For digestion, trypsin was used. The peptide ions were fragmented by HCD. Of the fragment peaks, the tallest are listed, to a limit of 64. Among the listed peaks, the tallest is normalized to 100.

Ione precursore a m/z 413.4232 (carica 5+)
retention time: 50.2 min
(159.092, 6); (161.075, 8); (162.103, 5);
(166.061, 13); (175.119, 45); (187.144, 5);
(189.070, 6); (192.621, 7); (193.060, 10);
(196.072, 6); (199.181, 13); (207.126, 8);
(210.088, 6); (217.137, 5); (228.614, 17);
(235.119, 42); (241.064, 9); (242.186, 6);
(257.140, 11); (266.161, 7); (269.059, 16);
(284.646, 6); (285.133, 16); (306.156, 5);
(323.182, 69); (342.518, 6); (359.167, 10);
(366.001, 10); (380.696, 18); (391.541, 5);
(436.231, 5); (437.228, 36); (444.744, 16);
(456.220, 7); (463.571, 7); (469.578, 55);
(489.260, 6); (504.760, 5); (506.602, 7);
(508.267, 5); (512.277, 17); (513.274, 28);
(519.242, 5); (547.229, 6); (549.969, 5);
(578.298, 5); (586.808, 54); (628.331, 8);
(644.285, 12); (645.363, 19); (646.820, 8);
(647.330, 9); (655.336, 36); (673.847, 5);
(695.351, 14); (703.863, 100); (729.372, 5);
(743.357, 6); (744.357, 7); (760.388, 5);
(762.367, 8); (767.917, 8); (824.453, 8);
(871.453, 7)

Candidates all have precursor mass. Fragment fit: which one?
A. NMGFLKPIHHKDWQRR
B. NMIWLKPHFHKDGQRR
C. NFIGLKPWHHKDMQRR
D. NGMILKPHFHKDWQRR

Answer: D
The counts of b and y ions that match are 9 for A, 2 for B, 3 for C and 19 for D.

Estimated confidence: 99%
Peak identities:
- y1 +R, 175.119
- y4 +WQR, 645.363
- y4 2+, 323.182
- y5 +D, 760.388
- y5 2+, 380.696
- y6 2+ +K, 444.744
- y7 2+ +H, 513.274
- y7 3+, 342.518
- y8 2+ +F, 586.808
- y8 3+, 391.541
- y9 2+ +H, 655.336
- y9 3+, 437.228
- y10 2+ +P, 703.863
- y10 3+, 469.578
- y11 2+ +K, 767.917
- y11 3+, 512.277
- y12 2+ +L, 824.453
- y12 3+, 549.969
- b14 3+, 578.298
- y4-NH3, 628.331
- y5-NH3, 743.357
- y6-NH3, 871.453
- y6-NH3 2+, 436.231
- y7-NH3 2+, 504.760
- y9-NH3 2+, 646.820
- y10-NH3 2+, 695.351
- internal-GM-CO, 161.075
- internal-GM, 189.070
- internal-PH-CO, 207.126
- internal-PH, 235.119
- internal-LK, 242.186
- internal-HF-CO, 257.140
- internal-HK, 266.161
- internal-HF, 285.133
- internal-PHFHKD, 762.367
- Imm-W, 159.092